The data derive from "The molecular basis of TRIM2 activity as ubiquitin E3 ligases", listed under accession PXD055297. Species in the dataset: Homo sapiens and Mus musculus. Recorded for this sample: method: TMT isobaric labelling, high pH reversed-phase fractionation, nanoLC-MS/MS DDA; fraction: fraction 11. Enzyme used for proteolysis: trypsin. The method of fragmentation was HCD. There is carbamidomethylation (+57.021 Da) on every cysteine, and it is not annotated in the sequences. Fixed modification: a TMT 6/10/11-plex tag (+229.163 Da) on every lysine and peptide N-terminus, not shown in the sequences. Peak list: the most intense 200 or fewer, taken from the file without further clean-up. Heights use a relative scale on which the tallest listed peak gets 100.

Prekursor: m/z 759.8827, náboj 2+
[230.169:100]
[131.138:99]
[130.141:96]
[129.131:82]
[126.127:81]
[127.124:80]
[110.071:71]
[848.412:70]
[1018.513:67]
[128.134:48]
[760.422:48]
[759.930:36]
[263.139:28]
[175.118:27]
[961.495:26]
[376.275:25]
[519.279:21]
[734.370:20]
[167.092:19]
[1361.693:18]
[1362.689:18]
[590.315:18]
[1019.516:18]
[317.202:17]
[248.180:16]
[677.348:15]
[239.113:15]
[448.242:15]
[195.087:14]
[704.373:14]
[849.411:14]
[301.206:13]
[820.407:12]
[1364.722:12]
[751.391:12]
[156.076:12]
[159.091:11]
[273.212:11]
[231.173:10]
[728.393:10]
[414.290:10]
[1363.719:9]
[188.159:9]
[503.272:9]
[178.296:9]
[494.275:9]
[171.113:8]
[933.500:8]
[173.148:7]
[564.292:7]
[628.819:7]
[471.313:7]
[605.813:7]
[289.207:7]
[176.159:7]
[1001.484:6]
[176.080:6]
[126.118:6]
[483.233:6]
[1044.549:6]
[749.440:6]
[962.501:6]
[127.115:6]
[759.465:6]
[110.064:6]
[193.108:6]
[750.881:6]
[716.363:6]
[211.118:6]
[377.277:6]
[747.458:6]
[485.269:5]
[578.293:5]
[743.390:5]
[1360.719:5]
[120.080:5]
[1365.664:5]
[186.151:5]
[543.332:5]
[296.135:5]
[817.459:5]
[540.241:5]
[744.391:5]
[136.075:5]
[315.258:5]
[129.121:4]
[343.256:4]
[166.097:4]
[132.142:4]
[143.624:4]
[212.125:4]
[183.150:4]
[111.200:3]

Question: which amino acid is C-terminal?
Phenylalanine (F)

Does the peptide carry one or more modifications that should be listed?
No, none to report.

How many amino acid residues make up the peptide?
A total of 13 residues.

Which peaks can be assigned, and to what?
110.071 -> imm H, 120.080 -> imm F, 126.118 -> tag reporter, 126.127 -> tag reporter, 127.124 -> tag reporter, 128.134 -> tag reporter, 129.131 -> tag reporter, 130.141 -> tag reporter, 131.138 -> tag reporter, 132.142 -> tag reporter isotope, 167.092 -> int. GH-CO, 171.113 -> int. LG, 195.087 -> int. GH, 211.118 -> int. HT-CO, 230.169 -> tag ion, 231.173 -> tag ion isotope, 239.113 -> int. HT, 263.139 -> y2, 289.207 -> a1, 296.135 -> int. GHT, 317.202 -> b1, 448.242 -> b2, 483.233 -> y4-H2O, 519.279 -> b3, 578.293 -> b10++, 590.315 -> b4, 628.819 -> b11++, 677.348 -> b5, 716.363 -> b6-H2O, 734.370 -> b6, 750.881 -> parent-H2O++, 848.412 -> b7, 849.411 -> b7 isotope, 933.500 -> a8, 961.495 -> b8, 962.501 -> b8 isotope, 1001.484 -> b9-NH3, 1018.513 -> b9, 1019.516 -> b9 isotope

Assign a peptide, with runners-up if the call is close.
SMAASGNLGHTPF
Probability correct: 99%